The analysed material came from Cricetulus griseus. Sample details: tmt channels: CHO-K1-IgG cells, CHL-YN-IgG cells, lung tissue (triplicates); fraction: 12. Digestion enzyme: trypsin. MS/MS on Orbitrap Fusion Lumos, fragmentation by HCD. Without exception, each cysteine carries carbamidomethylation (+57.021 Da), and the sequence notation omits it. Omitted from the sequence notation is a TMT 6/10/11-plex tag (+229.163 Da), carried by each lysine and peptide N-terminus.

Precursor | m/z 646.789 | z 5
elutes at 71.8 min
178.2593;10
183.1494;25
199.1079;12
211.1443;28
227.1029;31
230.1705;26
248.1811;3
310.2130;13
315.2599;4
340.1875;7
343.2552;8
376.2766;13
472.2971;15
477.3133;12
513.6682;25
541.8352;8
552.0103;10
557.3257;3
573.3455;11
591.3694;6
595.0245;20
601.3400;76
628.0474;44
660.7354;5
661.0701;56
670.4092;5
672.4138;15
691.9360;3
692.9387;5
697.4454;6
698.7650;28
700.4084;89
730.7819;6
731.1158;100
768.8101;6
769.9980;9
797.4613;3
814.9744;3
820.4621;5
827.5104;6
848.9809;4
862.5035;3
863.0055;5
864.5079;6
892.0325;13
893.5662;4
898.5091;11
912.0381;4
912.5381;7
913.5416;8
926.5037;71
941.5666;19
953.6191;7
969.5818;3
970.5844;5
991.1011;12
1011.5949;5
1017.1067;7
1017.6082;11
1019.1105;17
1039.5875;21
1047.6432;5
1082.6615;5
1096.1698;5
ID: IEEVPELPLVVEDKVEGYKK
P(correct): 0.99
Modified residues: only the fixed ones
Chemical formula: C138[13C]16H253N27[15N]4O42
Bond coverage: 17 of 19
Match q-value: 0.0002
Residues the ladder does not order: G17-K19
Fragment annotation:
178.2593;10 <unknown>
183.1494;25 <internal LP-CO>
199.1079;12 <internal PE-CO>
211.1443;28 <internal LP>
227.1029;31 <internal PE>
230.1705;26 <whole tag>
248.1811;3 <unknown>
310.2130;13 <internal PLV>
315.2599;4 <a1>
340.1875;7 <internal PEL>
343.2552;8 <b1>
376.2766;13 <y1>
472.2971;15 <b2>
477.3133;12 <y4++>
513.6682;25 <y7+++>
541.8352;8 <y5++>
552.0103;10 <y8+++>
557.3257;3 <unknown>
573.3455;11 <a3>
591.3694;6 <y6++>
595.0245;20 <y9+++>
601.3400;76 <b3>
628.0474;44 <y10+++>
660.7354;5 <unknown>
661.0701;56 <y11+++>
670.4092;5 <unknown>
672.4138;15 <a4>
691.9360;3 <unknown>
692.9387;5 <unknown>
697.4454;6 <unknown>
698.7650;28 <y12+++>
700.4084;89 <b4>
730.7819;6 <unknown>
731.1158;100 <y13+++>
768.8101;6 <y14+++>
769.9980;9 <y7++>
797.4613;3 <b5>
814.9744;3 <unknown>
820.4621;5 <unknown>
827.5104;6 <y8++>
848.9809;4 <unknown>
862.5035;3 <unknown>
863.0055;5 <unknown>
864.5079;6 <unknown>
892.0325;13 <y9++>
893.5662;4 <unknown>
898.5091;11 <a6>
912.0381;4 <unknown>
912.5381;7 <unknown>
913.5416;8 <unknown>
926.5037;71 <b6>
941.5666;19 <y10++>
953.6191;7 <y4>
969.5818;3 <unknown>
970.5844;5 <unknown>
991.1011;12 <y11++>
1011.5949;5 <a7>
1017.1067;7 <unknown>
1017.6082;11 <unknown>
1019.1105;17 <unknown>
1039.5875;21 <b7>
1047.6432;5 <y12++>
1082.6615;5 <y5>
1096.1698;5 <y13++>